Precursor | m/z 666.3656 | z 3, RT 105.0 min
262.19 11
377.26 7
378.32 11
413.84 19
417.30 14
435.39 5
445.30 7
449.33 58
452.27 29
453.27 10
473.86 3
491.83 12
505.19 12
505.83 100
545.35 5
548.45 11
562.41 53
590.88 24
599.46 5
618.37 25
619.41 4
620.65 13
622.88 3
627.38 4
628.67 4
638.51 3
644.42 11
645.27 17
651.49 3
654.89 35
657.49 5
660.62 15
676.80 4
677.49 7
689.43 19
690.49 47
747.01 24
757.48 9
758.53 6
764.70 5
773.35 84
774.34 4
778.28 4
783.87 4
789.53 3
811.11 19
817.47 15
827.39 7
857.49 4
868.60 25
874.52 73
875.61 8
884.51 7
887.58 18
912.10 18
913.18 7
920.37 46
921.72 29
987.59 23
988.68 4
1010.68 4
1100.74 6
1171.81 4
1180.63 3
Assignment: [TMT6plex]-LM[Oxidation]HQAALLGQALQDSR
Confidence in the match: 0.99
Mods: a TMT 6/10/11-plex tag on the N-terminus and oxidation on M2; Chemical formula: C82[13C]4H146N25[15N]O26S; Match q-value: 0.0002; Source protein: Thioredoxin reductase 1, cytoplasmic (TXNRD1, Q16881); Location: 219-234; Residues whose order the peaks leave open: L1-H3
Peak annotations:
ion	m/z
y2	262.19
y3	377.26
y4	505.19
y5	618.37
y6	689.43
y7	817.47
y8	874.52
y9	987.59
y10	1100.74
y11	1171.81
b3	627.38
b4 2+	378.32
b5 2+	413.84
b6 2+	449.33
b7	1010.68
b7 2+	505.83
b8 2+	562.41
b9	1180.63
b9 2+	590.88
b10 2+	654.89
b11 2+	690.49
b12 2+	747.01
b13 2+	811.11
b14 2+	868.60
b15 2+	912.10
y8-NH3	857.49
a3	599.46
precursor-H2O 3+	660.62
y5 13C	619.41
y8 13C	875.61
y9 13C	988.68

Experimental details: The material is from Homo sapiens. Digestion enzyme: trypsin. Recorded with CID fragmentation (instrument: Orbitrap Fusion Lumos). Fragment m/z values are accurate only to about 0.5.